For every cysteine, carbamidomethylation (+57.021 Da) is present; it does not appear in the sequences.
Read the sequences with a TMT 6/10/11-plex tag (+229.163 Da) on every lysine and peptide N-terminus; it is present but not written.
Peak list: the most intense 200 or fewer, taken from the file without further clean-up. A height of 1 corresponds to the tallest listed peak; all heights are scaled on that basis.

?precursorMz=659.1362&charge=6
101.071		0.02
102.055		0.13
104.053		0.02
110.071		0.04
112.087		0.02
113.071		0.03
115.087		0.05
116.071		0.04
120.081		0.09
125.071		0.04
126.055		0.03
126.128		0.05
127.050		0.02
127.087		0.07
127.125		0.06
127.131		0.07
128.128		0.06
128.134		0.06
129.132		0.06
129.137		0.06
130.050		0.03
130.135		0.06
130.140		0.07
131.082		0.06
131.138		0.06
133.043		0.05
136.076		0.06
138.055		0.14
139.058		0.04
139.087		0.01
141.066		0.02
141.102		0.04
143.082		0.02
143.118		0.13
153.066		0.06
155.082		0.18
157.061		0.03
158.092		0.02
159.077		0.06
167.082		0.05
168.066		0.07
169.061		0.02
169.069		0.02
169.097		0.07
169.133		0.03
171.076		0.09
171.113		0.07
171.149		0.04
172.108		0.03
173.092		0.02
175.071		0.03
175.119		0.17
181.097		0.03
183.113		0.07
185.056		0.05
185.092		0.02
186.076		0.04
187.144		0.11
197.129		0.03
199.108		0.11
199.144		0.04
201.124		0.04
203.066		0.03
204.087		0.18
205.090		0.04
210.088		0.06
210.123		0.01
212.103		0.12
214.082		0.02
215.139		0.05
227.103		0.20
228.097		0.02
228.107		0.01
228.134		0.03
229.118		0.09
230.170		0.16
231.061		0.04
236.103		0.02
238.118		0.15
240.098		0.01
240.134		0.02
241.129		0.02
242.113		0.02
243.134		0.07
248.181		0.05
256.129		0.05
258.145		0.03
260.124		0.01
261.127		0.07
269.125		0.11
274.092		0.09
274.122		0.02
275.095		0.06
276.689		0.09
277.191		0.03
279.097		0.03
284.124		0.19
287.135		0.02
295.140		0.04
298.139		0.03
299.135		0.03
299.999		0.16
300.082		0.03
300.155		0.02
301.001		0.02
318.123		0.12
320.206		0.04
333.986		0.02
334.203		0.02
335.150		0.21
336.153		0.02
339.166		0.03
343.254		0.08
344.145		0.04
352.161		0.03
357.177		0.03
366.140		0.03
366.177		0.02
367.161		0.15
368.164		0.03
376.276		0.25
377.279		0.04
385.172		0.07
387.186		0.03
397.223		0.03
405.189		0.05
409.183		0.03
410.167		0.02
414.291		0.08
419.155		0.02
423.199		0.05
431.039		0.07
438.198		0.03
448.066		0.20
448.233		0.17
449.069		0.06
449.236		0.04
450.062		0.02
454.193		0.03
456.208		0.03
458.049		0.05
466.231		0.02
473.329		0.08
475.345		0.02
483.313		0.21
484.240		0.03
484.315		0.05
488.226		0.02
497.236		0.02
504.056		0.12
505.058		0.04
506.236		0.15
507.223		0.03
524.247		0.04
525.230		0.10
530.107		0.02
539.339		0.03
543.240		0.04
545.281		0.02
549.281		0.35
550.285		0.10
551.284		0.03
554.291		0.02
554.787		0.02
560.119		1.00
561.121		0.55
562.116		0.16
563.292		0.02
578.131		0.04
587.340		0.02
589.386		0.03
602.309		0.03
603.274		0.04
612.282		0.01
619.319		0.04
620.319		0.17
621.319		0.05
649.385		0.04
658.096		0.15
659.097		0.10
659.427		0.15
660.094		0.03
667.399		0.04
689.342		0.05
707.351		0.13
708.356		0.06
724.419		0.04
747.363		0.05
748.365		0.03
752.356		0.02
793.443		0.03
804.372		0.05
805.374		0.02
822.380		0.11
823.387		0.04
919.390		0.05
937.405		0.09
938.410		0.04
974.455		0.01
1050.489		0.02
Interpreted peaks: nothing assigned
Suggested sequence: unassigned
Precursor neutral mass: 3948.774 Da

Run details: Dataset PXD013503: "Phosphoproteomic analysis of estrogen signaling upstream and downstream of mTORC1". Biological source: Homo sapiens. Recorded for this sample: strain: MCF-7; material: cells; mixed conditions: estrogen; estrogen plus rapamycin. Acquired on Q Exactive.